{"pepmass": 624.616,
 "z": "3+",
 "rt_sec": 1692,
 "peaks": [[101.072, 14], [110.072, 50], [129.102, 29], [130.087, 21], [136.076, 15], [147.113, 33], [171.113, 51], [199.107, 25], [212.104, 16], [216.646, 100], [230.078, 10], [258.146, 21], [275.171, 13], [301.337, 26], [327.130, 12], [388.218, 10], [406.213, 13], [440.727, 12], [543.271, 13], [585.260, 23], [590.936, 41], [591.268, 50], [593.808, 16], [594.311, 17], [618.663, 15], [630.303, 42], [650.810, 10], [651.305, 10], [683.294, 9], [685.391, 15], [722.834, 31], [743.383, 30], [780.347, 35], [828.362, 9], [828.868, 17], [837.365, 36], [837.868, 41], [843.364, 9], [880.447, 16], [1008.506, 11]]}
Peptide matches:
* TPNDGSYEQHISHMQK: confident
Mods: none; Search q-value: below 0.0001; Protein's organism: Mus musculus; Order taken from the database: G5-S6, Y7-E8
Interpreted peaks:
101.072,imm Q
110.072,imm H
129.102,y1-H2O
130.087,y1-NH3
136.076,imm Y
147.113,y1
171.113,a2
199.107,b2
212.104,int. PN
230.078,int. ND
258.146,y2-NH3
275.171,y2
327.130,int. PND
406.213,y3
440.727,y7++
543.271,y4
590.936,y15+++
591.268,y15+++ M+1
630.303,y5
650.810,y10++
722.834,y12++
743.383,y6
780.347,y13++
828.362,y14-H2O++
828.868,y14-H2O++ M+1
837.365,y14++
837.868,y14++ M+1
880.447,y7
1008.506,y8

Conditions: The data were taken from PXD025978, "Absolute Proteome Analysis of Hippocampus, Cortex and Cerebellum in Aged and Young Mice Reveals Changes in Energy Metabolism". The sample under study is from Mus musculus. Recorded for this sample: strain: C57BL/10J; extract: SDS lysate, MED FASP LysC and trypsin digest. The digesting enzyme was trypsin. The spectra come from Q Exactive HF, and fragmentation was by HCD.